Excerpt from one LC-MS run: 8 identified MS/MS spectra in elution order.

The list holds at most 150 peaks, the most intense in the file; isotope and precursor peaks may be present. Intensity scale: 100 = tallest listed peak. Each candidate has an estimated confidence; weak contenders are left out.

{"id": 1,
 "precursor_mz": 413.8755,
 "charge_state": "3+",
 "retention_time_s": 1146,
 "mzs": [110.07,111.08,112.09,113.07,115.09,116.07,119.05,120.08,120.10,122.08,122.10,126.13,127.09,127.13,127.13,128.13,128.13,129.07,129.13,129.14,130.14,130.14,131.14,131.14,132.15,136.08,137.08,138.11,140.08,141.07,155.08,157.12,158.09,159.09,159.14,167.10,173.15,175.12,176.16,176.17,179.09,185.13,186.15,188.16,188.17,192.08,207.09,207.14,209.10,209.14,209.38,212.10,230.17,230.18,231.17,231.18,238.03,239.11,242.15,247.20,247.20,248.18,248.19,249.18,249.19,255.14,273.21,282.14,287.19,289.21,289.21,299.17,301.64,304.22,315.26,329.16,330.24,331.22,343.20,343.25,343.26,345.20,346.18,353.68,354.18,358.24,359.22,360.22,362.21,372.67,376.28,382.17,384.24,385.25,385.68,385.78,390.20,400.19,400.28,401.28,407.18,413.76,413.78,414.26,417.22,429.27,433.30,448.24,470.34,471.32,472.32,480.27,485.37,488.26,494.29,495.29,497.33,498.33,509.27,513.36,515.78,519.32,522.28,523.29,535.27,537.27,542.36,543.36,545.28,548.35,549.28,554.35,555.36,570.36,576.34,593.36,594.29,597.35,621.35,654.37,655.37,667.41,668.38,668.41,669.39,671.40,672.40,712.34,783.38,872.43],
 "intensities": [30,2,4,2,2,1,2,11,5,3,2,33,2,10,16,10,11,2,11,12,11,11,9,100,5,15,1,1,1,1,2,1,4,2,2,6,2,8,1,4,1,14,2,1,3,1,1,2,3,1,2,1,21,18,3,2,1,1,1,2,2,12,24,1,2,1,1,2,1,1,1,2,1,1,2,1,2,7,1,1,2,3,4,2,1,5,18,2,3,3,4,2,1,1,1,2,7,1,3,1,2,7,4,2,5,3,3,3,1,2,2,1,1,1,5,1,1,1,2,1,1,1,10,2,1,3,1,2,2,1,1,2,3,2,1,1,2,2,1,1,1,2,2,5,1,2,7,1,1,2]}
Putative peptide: (tmt)-C(cam)FGTGAAGNR
ID confidence: 0.90
Theoretical neutral mass: 1238.6029 Da
Error: +1.4 ppm
Protein's organism: Homo sapiens
Neutral mass: 1238.605 Da
Marked peaks: 175.12 is y1 | 346.18 is y3 | 417.22 is y4 | 488.26 is y5 | 545.28 is y6 | 390.20 is b1 | 537.27 is b2 | 594.29 is b3 | 158.09 is y1-NH3 | 329.16 is y3-NH3 | 400.19 is y4-NH3 | 362.21 is a1 | 509.27 is a2 | 112.09 is R-NH3 immonium | 120.08 is F immonium | 230.17 is intact tag | 126.13 is reporter | 127.13 is reporter | 127.13 is reporter | 128.13 is reporter | 128.13 is reporter | 129.13 is reporter | 129.14 is reporter | 130.14 is reporter | 130.14 is reporter | 131.14 is reporter | 131.14 is reporter | 132.15 is reporter isotope | 231.17 is intact tag isotope

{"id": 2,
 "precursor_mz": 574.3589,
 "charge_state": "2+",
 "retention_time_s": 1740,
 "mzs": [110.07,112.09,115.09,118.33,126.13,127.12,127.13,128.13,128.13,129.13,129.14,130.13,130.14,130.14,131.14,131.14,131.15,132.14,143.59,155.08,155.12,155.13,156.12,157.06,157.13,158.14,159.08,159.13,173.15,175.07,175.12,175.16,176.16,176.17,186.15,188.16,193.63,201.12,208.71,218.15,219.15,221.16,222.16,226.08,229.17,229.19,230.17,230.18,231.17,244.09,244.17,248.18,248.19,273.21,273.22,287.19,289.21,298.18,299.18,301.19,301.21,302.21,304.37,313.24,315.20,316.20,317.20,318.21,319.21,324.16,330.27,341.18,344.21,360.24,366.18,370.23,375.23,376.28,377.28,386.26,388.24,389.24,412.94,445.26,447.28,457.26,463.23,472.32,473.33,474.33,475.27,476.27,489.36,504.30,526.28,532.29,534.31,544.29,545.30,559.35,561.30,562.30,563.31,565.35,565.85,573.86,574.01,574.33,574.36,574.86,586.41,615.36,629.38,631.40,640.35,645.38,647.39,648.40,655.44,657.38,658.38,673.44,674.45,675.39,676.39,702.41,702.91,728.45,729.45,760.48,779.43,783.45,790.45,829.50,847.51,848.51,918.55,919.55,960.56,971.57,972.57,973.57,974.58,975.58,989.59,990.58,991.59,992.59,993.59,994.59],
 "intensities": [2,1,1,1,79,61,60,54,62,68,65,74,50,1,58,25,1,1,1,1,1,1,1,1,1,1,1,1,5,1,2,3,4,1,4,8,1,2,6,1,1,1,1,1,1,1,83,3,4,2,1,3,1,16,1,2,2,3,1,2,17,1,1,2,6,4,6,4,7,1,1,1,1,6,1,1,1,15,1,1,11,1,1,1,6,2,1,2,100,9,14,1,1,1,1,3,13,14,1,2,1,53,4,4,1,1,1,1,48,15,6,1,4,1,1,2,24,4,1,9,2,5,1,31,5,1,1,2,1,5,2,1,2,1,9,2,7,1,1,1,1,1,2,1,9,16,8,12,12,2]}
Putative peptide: (tmt)-ASSSLPK(tmt)
ID confidence: 0.99
Theoretical neutral mass: 1146.7014 Da
Error: +1.6 ppm
Neutral mass: 1146.703 Da
Marked peaks: 376.28 is y1 | 473.33 is y2 | 586.41 is y3 | 673.44 is y4 | 760.48 is y5 | 847.51 is y6 | 301.21 is b1 | 388.24 is b2 | 475.27 is b3 | 562.30 is b4 | 675.39 is b5 | 655.44 is y4-H2O | 829.50 is y6-H2O | 370.23 is b2-H2O | 457.26 is b3-H2O | 544.29 is b4-H2O | 657.38 is b5-H2O | 273.21 is a1 | 360.24 is a2 | 447.28 is a3 | 534.31 is a4 | 647.39 is a5 | 565.35 is precursor-H2O^2+ | 574.36 is precursor^2+ | 157.06 is internal SS-H2O | 175.07 is internal SS | 201.12 is internal SL | 298.18 is internal SLP | 230.17 is intact tag | 126.13 is reporter | 127.12 is reporter | 127.13 is reporter | 128.13 is reporter | 128.13 is reporter | 129.13 is reporter | 129.14 is reporter | 130.13 is reporter | 130.14 is reporter | 130.14 is reporter | 131.14 is reporter | 131.14 is reporter | 131.15 is reporter | 132.14 is reporter isotope | 231.17 is intact tag isotope | 302.21 is b1 isotope | 377.28 is y1 isotope | 389.24 is b2 isotope | 474.33 is y2 isotope | 476.27 is b3 isotope | 545.30 is b4-H2O isotope | 563.31 is b4 isotope | 565.85 is precursor-H2O^2+ isotope | 574.86 is precursor^2+ isotope | 648.40 is a5 isotope | 658.38 is b5-H2O isotope | 674.45 is y4 isotope | 676.39 is b5 isotope | 848.51 is y6 isotope

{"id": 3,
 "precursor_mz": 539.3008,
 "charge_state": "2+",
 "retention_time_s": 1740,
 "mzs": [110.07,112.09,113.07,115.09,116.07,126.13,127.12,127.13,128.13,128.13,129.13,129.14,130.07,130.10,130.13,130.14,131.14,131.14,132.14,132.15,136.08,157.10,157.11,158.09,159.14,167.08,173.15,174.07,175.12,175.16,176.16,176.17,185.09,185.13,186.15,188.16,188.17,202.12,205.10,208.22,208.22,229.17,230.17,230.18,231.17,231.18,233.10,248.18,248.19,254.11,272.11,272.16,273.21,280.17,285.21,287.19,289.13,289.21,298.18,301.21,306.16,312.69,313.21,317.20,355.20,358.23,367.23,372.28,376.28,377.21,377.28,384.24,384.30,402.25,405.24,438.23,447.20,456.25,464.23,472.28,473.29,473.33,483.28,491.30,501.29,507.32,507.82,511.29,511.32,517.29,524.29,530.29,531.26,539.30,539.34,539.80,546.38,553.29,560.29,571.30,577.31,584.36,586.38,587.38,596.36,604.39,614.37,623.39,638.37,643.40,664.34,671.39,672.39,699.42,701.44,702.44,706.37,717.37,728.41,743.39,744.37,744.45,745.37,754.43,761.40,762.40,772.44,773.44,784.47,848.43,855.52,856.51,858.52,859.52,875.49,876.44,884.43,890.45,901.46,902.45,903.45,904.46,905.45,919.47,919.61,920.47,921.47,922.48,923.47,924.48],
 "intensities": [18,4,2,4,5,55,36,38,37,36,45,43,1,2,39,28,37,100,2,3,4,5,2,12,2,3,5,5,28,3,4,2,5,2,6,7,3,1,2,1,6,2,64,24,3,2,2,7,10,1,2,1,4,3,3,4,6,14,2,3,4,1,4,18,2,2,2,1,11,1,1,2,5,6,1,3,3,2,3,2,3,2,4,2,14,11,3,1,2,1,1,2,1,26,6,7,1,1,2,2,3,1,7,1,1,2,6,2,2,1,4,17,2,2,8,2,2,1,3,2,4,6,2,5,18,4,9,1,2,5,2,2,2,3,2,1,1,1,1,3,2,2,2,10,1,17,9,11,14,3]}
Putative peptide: (tmt)-SPSLGTMR
ID confidence: 0.99
Theoretical neutral mass: 1076.5851 Da
Error: +1.8 ppm
Protein's organism: Homo sapiens
Neutral mass: 1076.587 Da
Marked peaks: 175.12 is y1 | 306.16 is y2 | 464.23 is y4 | 577.31 is y5 | 664.34 is y6 | 761.40 is y7 | 317.20 is b1 | 501.29 is b3 | 614.37 is b4 | 671.39 is b5 | 772.44 is b6 | 157.11 is y1-H2O | 158.09 is y1-NH3 | 289.13 is y2-NH3 | 447.20 is y4-NH3 | 560.29 is y5-NH3 | 743.39 is y7-H2O | 744.37 is y7-NH3 | 483.28 is b3-H2O | 596.36 is b4-H2O | 754.43 is b6-H2O | 289.21 is a1 | 473.29 is a3 | 586.38 is a4 | 643.40 is a5 | 744.45 is a6 | 530.29 is precursor-H2O^2+ | 539.30 is precursor^2+ | 272.16 is internal LGT | 280.17 is internal PSL-H2O | 298.18 is internal PSL | 355.20 is internal PSLG | 456.25 is internal PSLGT | 112.09 is R-NH3 immonium | 230.17 is intact tag | 126.13 is reporter | 127.12 is reporter | 127.13 is reporter | 128.13 is reporter | 128.13 is reporter | 129.13 is reporter | 129.14 is reporter | 130.13 is reporter | 130.14 is reporter | 131.14 is reporter | 131.14 is reporter | 132.14 is reporter isotope | 132.15 is reporter isotope | 231.17 is intact tag isotope | 539.80 is precursor^2+ isotope | 587.38 is a4 isotope | 672.39 is b5 isotope | 745.37 is y7-NH3 isotope | 762.40 is y7 isotope | 773.44 is b6 isotope

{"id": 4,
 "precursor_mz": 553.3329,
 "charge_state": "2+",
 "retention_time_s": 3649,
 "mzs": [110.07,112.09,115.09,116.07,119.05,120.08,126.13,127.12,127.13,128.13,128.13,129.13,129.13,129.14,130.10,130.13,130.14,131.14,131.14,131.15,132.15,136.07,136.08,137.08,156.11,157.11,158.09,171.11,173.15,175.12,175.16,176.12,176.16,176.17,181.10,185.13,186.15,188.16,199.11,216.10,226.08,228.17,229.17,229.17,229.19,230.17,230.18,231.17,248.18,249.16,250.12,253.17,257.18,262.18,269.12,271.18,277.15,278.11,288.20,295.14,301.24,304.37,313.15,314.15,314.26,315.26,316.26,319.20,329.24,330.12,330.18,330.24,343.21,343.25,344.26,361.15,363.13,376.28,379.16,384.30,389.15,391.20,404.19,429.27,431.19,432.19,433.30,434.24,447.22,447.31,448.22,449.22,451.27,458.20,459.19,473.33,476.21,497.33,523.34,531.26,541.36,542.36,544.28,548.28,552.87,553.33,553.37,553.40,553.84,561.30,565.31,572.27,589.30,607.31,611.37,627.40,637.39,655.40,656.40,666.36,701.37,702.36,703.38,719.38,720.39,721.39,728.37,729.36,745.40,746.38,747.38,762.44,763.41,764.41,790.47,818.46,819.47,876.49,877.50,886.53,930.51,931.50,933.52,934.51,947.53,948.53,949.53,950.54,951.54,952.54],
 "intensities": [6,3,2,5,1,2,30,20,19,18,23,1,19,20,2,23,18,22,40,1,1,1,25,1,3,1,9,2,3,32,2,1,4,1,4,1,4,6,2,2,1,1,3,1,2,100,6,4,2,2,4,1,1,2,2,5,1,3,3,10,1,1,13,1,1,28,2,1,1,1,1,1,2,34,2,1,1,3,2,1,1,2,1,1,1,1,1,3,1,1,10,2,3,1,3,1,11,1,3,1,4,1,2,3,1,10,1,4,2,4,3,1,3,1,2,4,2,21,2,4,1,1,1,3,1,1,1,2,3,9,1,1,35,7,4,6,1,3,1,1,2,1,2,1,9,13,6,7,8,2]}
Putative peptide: (tmt)-IPTNYLR
ID confidence: 0.99
Theoretical neutral mass: 1104.6494 Da
Error: +1.6 ppm
Protein's organism: Homo sapiens
Neutral mass: 1104.651 Da
Marked peaks: 175.12 is y1 | 288.20 is y2 | 451.27 is y3 | 565.31 is y4 | 666.36 is y5 | 763.41 is y6 | 343.25 is b1 | 541.36 is b3 | 655.40 is b4 | 818.46 is b5 | 157.11 is y1-H2O | 158.09 is y1-NH3 | 271.18 is y2-NH3 | 434.24 is y3-NH3 | 548.28 is y4-NH3 | 745.40 is y6-H2O | 746.38 is y6-NH3 | 523.34 is b3-H2O | 637.39 is b4-H2O | 315.26 is a1 | 627.40 is a4 | 790.47 is a5 | 553.33 is precursor^2+ | 171.11 is internal PT-CO | 181.10 is internal PT-H2O | 199.11 is internal PT | 216.10 is internal TN | 249.16 is internal YL-CO | 250.12 is internal NY-CO | 277.15 is internal YL | 278.11 is internal NY | 295.14 is internal PTN-H2O | 313.15 is internal PTN | 361.15 is internal TNY-H2O | 379.16 is internal TNY | 391.20 is internal NYL | 476.21 is internal PTNY | 589.30 is internal PTNYL | 112.09 is R-NH3 immonium | 136.08 is Y immonium | 230.17 is intact tag | 126.13 is reporter | 127.12 is reporter | 127.13 is reporter | 128.13 is reporter | 128.13 is reporter | 129.13 is reporter | 129.13 is reporter | 129.14 is reporter | 130.13 is reporter | 130.14 is reporter | 131.14 is reporter | 131.14 is reporter | 131.15 is reporter | 132.15 is reporter isotope | 137.08 is Y immonium isotope | 176.12 is y1 isotope | 231.17 is intact tag isotope | 314.15 is internal PTN isotope | 316.26 is a1 isotope | 344.26 is b1 isotope | 542.36 is b3 isotope | 553.84 is precursor^2+ isotope | 656.40 is b4 isotope | 747.38 is y6-NH3 isotope | 764.41 is y6 isotope | 819.47 is b5 isotope

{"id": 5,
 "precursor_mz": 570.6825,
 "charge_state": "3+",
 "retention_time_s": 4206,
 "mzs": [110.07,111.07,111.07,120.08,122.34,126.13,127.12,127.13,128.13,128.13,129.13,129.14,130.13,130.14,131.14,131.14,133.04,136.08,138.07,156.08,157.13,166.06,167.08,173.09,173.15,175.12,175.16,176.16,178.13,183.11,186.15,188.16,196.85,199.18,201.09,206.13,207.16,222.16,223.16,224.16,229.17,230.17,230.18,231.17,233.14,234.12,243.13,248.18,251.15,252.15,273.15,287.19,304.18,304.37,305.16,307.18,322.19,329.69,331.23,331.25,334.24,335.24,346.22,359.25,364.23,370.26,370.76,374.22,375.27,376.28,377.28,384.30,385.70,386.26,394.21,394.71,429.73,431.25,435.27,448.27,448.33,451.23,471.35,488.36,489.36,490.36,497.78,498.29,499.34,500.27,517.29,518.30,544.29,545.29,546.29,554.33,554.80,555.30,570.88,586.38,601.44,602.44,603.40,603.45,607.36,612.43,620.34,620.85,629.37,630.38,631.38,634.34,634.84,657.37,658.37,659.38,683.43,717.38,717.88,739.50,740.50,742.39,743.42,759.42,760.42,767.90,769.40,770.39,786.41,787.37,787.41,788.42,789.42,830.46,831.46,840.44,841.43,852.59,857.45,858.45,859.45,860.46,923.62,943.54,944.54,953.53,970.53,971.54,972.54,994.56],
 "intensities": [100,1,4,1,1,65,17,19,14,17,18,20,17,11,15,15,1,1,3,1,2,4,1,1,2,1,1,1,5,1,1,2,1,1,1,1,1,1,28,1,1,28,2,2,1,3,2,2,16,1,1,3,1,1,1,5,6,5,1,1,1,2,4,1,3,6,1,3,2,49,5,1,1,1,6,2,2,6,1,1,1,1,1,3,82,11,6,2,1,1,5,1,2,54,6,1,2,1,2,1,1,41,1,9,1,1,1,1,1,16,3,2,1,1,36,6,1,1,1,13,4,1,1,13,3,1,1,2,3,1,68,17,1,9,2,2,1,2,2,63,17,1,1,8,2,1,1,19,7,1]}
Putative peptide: (tmt)-GSGNLEAIHIIK(tmt)
ID confidence: 0.99
Theoretical neutral mass: 1709.0241 Da
Error: +0.9 ppm
Protein's organism: Homo sapiens
Neutral mass: 1709.026 Da
Marked peaks: 376.28 is y1 | 489.36 is y2 | 602.44 is y3 | 739.50 is y4 | 370.26 is y4^2+ | 852.59 is y5 | 923.62 is y6 | 287.19 is b1 | 374.22 is b2 | 431.25 is b3 | 545.29 is b4 | 658.37 is b5 | 787.41 is b6 | 858.45 is b7 | 971.54 is b8 | 554.80 is b9^2+ | 359.25 is y1-NH3 | 471.35 is y2-H2O | 769.40 is b6-H2O | 770.39 is b6-NH3 | 840.44 is b7-H2O | 841.43 is b7-NH3 | 953.53 is b8-H2O | 517.29 is a4 | 630.38 is a5 | 759.42 is a6 | 830.46 is a7 | 943.54 is a8 | 173.09 is internal EA-CO | 201.09 is internal EA | 223.16 is internal IH-CO | 243.13 is internal LE | 251.15 is internal IH | 322.19 is internal AIH | 364.23 is internal IHI | 435.27 is internal AIHI | 451.23 is internal EAIH | 110.07 is H immonium | 230.17 is intact tag | 126.13 is reporter | 127.12 is reporter | 127.13 is reporter | 128.13 is reporter | 128.13 is reporter | 129.13 is reporter | 129.14 is reporter | 130.13 is reporter | 130.14 is reporter | 131.14 is reporter | 131.14 is reporter | 111.07 is H immonium isotope | 224.16 is internal IH-CO isotope | 231.17 is intact tag isotope | 252.15 is internal IH isotope | 370.76 is y4^2+ isotope | 377.28 is y1 isotope | 490.36 is y2 isotope | 518.30 is a4 isotope | 546.29 is b4 isotope | 555.30 is b9^2+ isotope | 603.45 is y3 isotope | 631.38 is a5 isotope | 659.38 is b5 isotope | 740.50 is y4 isotope | 760.42 is a6 isotope | 788.42 is b6 isotope | 789.42 is b6 2nd isotope | 831.46 is a7 isotope | 859.45 is b7 isotope | 860.46 is b7 2nd isotope | 944.54 is a8 isotope | 972.54 is b8 isotope

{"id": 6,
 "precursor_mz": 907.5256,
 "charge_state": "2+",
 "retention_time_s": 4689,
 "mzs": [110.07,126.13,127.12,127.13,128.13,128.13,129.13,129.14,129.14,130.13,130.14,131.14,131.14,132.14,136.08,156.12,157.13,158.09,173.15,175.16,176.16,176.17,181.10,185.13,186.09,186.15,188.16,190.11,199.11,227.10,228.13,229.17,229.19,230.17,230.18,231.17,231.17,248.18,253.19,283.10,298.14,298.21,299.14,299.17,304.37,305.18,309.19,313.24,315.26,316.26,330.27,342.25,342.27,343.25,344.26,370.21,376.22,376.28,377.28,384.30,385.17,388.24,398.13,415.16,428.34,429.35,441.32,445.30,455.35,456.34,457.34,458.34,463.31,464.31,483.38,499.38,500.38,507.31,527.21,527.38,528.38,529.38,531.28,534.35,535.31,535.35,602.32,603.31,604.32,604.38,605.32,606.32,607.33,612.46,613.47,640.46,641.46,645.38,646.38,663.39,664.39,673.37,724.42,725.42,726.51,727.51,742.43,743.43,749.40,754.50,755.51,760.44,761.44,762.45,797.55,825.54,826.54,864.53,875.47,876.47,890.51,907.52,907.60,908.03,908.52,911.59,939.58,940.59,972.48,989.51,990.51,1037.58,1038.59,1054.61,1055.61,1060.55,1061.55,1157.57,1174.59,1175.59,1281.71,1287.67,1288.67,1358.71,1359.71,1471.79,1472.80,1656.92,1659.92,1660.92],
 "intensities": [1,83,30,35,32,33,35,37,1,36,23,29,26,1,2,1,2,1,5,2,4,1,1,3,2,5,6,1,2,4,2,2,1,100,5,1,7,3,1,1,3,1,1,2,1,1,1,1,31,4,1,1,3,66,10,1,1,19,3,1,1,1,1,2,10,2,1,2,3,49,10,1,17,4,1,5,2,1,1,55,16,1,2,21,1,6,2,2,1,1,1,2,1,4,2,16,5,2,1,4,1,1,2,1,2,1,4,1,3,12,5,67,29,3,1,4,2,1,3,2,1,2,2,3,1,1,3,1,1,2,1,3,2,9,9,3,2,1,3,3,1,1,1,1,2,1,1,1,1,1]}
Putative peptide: (tmt)-LIAINANDPEASK(tmt)
ID confidence: 0.99
Theoretical neutral mass: 1813.0351 Da
Error: +0.8 ppm
Protein's organism: Homo sapiens
Neutral mass: 1813.037 Da
Marked peaks: 376.28 is y1 | 463.31 is y2 | 534.35 is y3 | 663.39 is y4 | 760.44 is y5 | 875.47 is y6 | 989.51 is y7 | 1060.55 is y8 | 1174.59 is y9 | 1287.67 is y10 | 1358.71 is y11 | 1471.79 is y12 | 343.25 is b1 | 456.34 is b2 | 527.38 is b3 | 640.46 is b4 | 754.50 is b5 | 825.54 is b6 | 939.58 is b7 | 1054.61 is b8 | 445.30 is y2-H2O | 645.38 is y4-H2O | 742.43 is y5-H2O | 972.48 is y7-NH3 | 1157.57 is y9-NH3 | 1037.58 is b8-NH3 | 315.26 is a1 | 428.34 is a2 | 499.38 is a3 | 612.46 is a4 | 726.51 is a5 | 797.55 is a6 | 911.59 is a7 | 907.52 is precursor^2+ | 157.13 is internal IA-CO | 158.09 is internal NA-CO | 185.13 is internal IA | 186.09 is internal NA | 199.11 is internal PE-CO | 227.10 is internal PE | 228.13 is internal IN | 298.14 is internal PEA | 298.21 is internal IAI | 299.17 is internal AIN | 370.21 is internal AINA | 385.17 is internal PEAS | 415.16 is internal NAND | 230.17 is intact tag | 126.13 is reporter | 127.12 is reporter | 127.13 is reporter | 128.13 is reporter | 128.13 is reporter | 129.13 is reporter | 129.14 is reporter | 129.14 is reporter | 130.13 is reporter | 130.14 is reporter | 131.14 is reporter | 131.14 is reporter | 132.14 is reporter isotope | 231.17 is intact tag isotope | 299.14 is internal PEA isotope | 316.26 is a1 isotope | 344.26 is b1 isotope | 377.28 is y1 isotope | 429.35 is a2 isotope | 457.34 is b2 isotope | 458.34 is b2 2nd isotope | 464.31 is y2 isotope | 500.38 is a3 isotope | 528.38 is b3 isotope | 529.38 is b3 2nd isotope | 535.35 is y3 isotope | 613.47 is a4 isotope | 641.46 is b4 isotope | 646.38 is y4-H2O isotope | 664.39 is y4 isotope | 727.51 is a5 isotope | 743.43 is y5-H2O isotope | 755.51 is b5 isotope | 761.44 is y5 isotope | 762.45 is y5 2nd isotope | 826.54 is b6 isotope | 876.47 is y6 isotope | 908.03 is precursor^2+ isotope | 908.52 is precursor^2+ 2nd isotope | 940.59 is b7 isotope | 990.51 is y7 isotope | 1038.59 is b8-NH3 isotope | 1055.61 is b8 isotope | 1061.55 is y8 isotope | 1175.59 is y9 isotope | 1288.67 is y10 isotope | 1359.71 is y11 isotope | 1472.80 is y12 isotope

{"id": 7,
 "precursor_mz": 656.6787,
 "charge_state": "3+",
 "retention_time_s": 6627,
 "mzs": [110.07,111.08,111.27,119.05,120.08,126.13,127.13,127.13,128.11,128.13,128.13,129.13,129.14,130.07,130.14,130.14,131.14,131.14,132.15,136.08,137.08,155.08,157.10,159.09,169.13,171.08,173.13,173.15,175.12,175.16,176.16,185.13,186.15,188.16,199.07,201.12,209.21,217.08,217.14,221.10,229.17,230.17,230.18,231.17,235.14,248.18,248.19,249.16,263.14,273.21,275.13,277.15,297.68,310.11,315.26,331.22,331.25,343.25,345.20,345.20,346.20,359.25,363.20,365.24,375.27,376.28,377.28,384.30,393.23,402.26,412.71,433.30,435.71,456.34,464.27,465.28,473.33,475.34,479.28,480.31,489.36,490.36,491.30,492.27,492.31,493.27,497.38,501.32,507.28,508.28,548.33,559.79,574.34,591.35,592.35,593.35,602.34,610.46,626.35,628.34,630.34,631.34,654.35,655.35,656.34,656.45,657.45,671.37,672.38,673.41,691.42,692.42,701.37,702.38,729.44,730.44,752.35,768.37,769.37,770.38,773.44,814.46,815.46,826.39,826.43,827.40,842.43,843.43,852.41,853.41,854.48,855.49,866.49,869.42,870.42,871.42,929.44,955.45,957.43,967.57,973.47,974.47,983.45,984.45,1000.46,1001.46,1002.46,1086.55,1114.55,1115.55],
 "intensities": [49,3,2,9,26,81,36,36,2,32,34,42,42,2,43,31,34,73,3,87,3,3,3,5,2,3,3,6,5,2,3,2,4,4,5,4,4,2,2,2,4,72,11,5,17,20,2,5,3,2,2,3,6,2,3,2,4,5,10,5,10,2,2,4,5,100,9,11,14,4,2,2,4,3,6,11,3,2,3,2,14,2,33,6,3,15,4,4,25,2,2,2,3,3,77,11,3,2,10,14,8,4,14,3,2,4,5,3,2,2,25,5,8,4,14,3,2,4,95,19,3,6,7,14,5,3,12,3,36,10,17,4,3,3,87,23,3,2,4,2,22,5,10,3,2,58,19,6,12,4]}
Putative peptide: (tmt)-YNFDTMIYVTDK(tmt)
ID confidence: 0.99
Theoretical neutral mass: 1967.0116 Da
Error: +1.4 ppm
Protein's organism: Homo sapiens
Neutral mass: 1967.014 Da
Marked peaks: 376.28 is y1 | 491.30 is y2 | 592.35 is y3 | 691.42 is y4 | 854.48 is y5 | 967.57 is y6 | 393.23 is b1 | 507.28 is b2 | 654.35 is b3 | 769.37 is b4 | 870.42 is b5 | 1001.46 is b6 | 1114.55 is b7 | 359.25 is y1-NH3 | 574.34 is y3-H2O | 673.41 is y4-H2O | 752.35 is b4-NH3 | 852.41 is b5-H2O | 983.45 is b6-H2O | 365.24 is a1 | 479.28 is a2 | 626.35 is a3 | 842.43 is a5 | 973.47 is a6 | 1086.55 is a7 | 173.13 is internal VT-CO | 199.07 is internal DT-H2O | 201.12 is internal VT | 217.08 is internal DT | 235.14 is internal YV-CO | 249.16 is internal IY-CO | 263.14 is internal YV | 277.15 is internal IY | 120.08 is F immonium | 136.08 is Y immonium | 230.17 is intact tag | 126.13 is reporter | 127.13 is reporter | 127.13 is reporter | 128.13 is reporter | 128.13 is reporter | 129.13 is reporter | 129.14 is reporter | 130.14 is reporter | 130.14 is reporter | 131.14 is reporter | 131.14 is reporter | 132.15 is reporter isotope | 137.08 is Y immonium isotope | 231.17 is intact tag isotope | 377.28 is y1 isotope | 492.31 is y2 isotope | 508.28 is b2 isotope | 593.35 is y3 isotope | 655.35 is b3 isotope | 692.42 is y4 isotope | 770.38 is b4 isotope | 843.43 is a5 isotope | 853.41 is b5-H2O isotope | 855.49 is y5 isotope | 871.42 is b5 isotope | 974.47 is a6 isotope | 984.45 is b6-H2O isotope | 1002.46 is b6 isotope | 1115.55 is b7 isotope

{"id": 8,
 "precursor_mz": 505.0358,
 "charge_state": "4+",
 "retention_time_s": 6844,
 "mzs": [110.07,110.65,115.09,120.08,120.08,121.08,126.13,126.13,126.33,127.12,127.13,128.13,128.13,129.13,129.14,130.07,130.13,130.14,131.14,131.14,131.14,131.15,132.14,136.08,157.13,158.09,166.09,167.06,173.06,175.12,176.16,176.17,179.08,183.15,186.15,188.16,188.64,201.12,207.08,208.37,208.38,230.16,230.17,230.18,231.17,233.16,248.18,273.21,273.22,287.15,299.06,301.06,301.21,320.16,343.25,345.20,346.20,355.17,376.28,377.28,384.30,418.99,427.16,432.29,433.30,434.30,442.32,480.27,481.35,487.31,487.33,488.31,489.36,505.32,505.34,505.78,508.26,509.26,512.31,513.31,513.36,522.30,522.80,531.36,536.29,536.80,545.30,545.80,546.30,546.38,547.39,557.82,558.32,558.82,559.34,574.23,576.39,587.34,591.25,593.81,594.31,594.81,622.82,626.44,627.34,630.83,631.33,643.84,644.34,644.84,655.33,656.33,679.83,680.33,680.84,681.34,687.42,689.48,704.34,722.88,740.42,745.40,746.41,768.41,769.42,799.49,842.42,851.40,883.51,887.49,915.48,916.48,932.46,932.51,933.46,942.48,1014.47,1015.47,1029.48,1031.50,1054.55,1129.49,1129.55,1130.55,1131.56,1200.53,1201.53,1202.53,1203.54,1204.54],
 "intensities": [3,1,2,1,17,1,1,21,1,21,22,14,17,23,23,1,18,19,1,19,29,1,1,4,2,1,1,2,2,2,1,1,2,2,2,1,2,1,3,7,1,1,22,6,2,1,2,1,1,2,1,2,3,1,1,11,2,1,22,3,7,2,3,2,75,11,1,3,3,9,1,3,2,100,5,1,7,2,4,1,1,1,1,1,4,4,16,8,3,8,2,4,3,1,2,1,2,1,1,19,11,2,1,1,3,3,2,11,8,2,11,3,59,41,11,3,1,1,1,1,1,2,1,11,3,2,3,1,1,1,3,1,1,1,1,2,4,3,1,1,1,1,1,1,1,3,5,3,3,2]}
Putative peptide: (tmt)-DYFLFRDGDILGK(tmt)
ID confidence: 0.99
Theoretical neutral mass: 2016.1086 Da
Error: +2.7 ppm
Protein's organism: Homo sapiens
Neutral mass: 2016.114 Da
Marked peaks: 376.28 is y1 | 188.64 is y1^2+ | 433.30 is y2 | 546.38 is y3 | 345.20 is b1 | 508.26 is b2 | 655.33 is b3 | 768.41 is b4 | 915.48 is b5 | 536.29 is b6^2+ | 593.81 is b7^2+ | 679.83 is b9^2+ | 1054.55 is b6-NH3 | 480.27 is a2 | 627.34 is a3 | 740.42 is a4 | 887.49 is a5 | 173.06 is internal DG | 120.08 is F immonium | 136.08 is Y immonium | 230.17 is intact tag | 126.13 is reporter | 126.13 is reporter | 127.12 is reporter | 127.13 is reporter | 128.13 is reporter | 128.13 is reporter | 129.13 is reporter | 129.14 is reporter | 130.13 is reporter | 130.14 is reporter | 131.14 is reporter | 131.14 is reporter | 131.14 is reporter | 131.15 is reporter | 121.08 is F immonium isotope | 132.14 is reporter isotope | 231.17 is intact tag isotope | 346.20 is b1 isotope | 377.28 is y1 isotope | 434.30 is y2 isotope | 509.26 is b2 isotope | 536.80 is b6^2+ isotope | 547.39 is y3 isotope | 594.31 is b7^2+ isotope | 594.81 is b7^2+ 2nd isotope | 656.33 is b3 isotope | 680.33 is b9^2+ isotope | 680.84 is b9^2+ 2nd isotope | 681.34 is b9^2+ 3rd isotope | 769.42 is b4 isotope | 916.48 is b5 isotope

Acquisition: Sampled organism(s): Homo sapiens. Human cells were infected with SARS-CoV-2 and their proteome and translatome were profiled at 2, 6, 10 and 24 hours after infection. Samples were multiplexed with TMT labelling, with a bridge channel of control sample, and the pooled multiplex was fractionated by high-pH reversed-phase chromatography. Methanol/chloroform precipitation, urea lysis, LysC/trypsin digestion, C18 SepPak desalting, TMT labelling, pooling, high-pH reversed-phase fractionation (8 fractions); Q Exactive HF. Sample details: run type: fraction series; material: cells; fraction: 5. Enzyme used for proteolysis: trypsin. Spectra were recorded on Q Exactive HF using HCD fragmentation.